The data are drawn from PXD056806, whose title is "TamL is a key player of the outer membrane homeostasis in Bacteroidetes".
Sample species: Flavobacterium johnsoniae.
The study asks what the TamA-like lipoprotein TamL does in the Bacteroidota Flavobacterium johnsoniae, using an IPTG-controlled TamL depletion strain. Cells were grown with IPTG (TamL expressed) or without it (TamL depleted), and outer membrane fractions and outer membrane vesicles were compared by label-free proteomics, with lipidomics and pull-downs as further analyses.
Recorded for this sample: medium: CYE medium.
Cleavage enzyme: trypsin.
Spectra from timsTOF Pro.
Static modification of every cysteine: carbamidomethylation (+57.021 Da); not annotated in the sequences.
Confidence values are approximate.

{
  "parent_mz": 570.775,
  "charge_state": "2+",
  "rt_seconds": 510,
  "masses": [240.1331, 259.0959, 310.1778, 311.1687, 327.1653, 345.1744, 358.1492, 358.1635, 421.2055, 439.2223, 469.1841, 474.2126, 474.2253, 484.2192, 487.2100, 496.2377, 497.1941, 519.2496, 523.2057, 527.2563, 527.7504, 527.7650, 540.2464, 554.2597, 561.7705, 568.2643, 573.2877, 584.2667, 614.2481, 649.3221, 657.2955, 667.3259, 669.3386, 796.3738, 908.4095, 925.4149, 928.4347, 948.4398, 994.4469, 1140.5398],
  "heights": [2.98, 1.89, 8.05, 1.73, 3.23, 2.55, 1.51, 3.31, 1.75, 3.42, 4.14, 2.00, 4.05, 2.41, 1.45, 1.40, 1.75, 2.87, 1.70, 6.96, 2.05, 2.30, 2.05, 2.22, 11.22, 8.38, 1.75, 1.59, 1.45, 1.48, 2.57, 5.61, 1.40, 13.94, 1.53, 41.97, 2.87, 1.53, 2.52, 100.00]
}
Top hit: SKEEVEEYK [very high]
PTMs: none
Chemical formula: C49H77N11O20
Explained intensity: 82%
Bond coverage: 8 of 8
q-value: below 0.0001
Organism: Flavobacterium johnsoniae
Residues whose order the peaks leave open: none
Fragment matches:
* 310.1778 = y2
* 327.1653 = b3-H2O
* 345.1744 = b3
* 358.1635 = internal-EEV
* 421.2055 = y3-H2O
* 439.2223 = y3
* 474.2253 = b4
* 527.2563 = y8^2
* 561.7705 = parent-H2O^2
* 568.2643 = y4
* 573.2877 = b5
* 649.3221 = y5-H2O
* 667.3259 = y5
* 796.3738 = y6
* 925.4149 = y7
* 994.4469 = b8
* 1140.5398 = parent